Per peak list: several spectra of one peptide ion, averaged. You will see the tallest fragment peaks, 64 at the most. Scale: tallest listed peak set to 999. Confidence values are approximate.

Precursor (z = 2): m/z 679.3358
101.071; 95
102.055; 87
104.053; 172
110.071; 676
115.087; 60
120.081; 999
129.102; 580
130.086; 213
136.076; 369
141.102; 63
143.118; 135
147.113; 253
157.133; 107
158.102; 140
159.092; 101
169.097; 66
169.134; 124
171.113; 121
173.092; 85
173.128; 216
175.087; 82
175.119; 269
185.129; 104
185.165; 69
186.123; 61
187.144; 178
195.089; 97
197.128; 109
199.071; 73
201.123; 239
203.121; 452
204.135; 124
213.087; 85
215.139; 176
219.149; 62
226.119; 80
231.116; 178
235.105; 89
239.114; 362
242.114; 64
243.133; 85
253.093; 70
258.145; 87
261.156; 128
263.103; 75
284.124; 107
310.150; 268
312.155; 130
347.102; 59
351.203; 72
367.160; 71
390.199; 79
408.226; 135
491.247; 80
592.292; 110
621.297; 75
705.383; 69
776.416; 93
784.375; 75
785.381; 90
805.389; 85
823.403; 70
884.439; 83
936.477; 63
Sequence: MVIN[Deamidated]C[Carbamidomethyl]AFIGFGK
Confidence in the match: probable
Chemical formula: C62H96N14O16S2 | Monoisotopic mass: 1356.6570 Da | Matched intensity: 33% | Organism: Escherichia coli | Residues whose order the peaks leave open: M1-V2, I3-I8
Ion assignments: y1 at 147.113; y2 at 204.135; y3 at 351.203; y4 at 408.226; b2 at 231.116; y1-H2O at 129.102; y1-NH3 at 130.086; y2-H2O at 186.123; a2 at 203.121; internal N[Deamidated]C[Carbamidomethyl]A at 347.102; imm M at 104.053; imm F at 120.081

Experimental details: The sample material stems from Escherichia coli. Fragment ions were generated by HCD.